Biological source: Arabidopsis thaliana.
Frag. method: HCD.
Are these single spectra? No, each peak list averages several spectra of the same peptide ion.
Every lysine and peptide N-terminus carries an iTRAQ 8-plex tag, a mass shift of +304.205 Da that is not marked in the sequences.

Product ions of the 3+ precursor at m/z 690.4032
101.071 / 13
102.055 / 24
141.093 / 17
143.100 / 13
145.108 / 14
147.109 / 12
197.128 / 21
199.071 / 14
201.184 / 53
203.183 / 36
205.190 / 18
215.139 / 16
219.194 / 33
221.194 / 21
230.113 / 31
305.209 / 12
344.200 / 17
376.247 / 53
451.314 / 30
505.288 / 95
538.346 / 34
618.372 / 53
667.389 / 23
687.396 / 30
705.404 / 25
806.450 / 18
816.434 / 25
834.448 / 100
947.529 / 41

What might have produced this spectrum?
- AEISELITQLESK	almost certain

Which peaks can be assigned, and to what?
101.071 -> immonium Q | 102.055 -> immonium E | 197.128 -> int. IT-H2O | 215.139 -> int. IT | 230.113 -> int. TQ | 305.209 -> intact tag | 376.247 -> b1 | 451.314 -> y1 | 505.288 -> b2 | 538.346 -> y2 | 618.372 -> b3 | 667.389 -> y3 | 687.396 -> b4-H2O | 705.404 -> b4 | 806.450 -> a5 | 816.434 -> b5-H2O | 834.448 -> b5 | 947.529 -> b6

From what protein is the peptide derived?
Probable plastid-lipid-associated protein 1, chloroplastic (PAP1, O81439), residues 117 to 129.

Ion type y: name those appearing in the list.
y1, y2 and y3.

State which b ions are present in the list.
b1, b2, b3, b4, b5 and b6.

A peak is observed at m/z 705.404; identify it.
The signal at m/z 705.404 corresponds to b4, namely the first 4 residues (AEIS), charge 1+.